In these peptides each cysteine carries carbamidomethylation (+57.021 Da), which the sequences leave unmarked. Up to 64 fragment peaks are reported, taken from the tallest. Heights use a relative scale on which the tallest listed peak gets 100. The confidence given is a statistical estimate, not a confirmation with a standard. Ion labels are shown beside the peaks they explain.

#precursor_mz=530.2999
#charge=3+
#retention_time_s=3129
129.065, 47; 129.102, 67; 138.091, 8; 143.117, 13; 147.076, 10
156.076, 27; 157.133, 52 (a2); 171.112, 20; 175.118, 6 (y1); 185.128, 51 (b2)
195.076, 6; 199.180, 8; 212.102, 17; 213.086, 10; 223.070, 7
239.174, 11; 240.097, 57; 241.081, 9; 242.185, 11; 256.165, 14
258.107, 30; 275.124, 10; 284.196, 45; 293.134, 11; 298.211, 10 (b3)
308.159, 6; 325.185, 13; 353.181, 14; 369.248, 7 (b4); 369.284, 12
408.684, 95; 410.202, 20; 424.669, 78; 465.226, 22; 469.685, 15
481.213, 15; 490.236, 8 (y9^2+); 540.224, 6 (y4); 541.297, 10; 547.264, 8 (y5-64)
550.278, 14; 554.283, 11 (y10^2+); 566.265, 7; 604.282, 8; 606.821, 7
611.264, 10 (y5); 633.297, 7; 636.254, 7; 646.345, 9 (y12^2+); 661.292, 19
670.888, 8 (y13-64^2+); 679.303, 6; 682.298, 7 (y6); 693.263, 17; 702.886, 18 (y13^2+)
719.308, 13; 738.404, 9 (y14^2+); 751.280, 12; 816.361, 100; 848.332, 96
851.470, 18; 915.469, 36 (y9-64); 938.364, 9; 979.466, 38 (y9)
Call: LALAIKPSLAAM(ox)AM(ox)R
Est. probability: 0.99
Elemental formula: C69H125N19O19S2; Calculated mass: 1587.8841 Da; Precursor mass error: -3.9 ppm; Matched intensity: 21%; Bond coverage: 10 of 14; From protein: Putative anaerobic ribonucleoside-triphosphate reductase (NVIE_020280, A0A060HM85); Species: Nitrososphaera viennensis

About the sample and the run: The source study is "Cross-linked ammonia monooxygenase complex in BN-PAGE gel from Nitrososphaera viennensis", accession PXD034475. The specimen is from Nitrososphaera viennensis EN76. The protein sample was treated with trypsin for digestion. Spectra were acquired by HCD fragmentation; the instrument was Q Exactive HF.